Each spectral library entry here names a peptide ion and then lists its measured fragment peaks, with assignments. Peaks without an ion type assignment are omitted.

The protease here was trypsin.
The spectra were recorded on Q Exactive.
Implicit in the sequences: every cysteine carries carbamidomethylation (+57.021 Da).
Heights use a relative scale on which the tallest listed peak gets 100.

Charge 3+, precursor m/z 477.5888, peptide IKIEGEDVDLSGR
102.056 14 Imm-E
158.092 16 y1-NH3+
175.119 34 y1+
215.114 10 y2-NH3+
232.140 22 y2+
242.186 13 b2+
302.098 9 GED internal
302.146 7 y3-NH3+
319.172 84 y3+
355.270 9 b3+
432.257 76 y4+
529.273 8 y5-H2O+
547.284 100 y5+
646.353 8 y6+
761.378 7 y7+
785.405 35 b7+
999.498 8 b9+
Reliability: 98%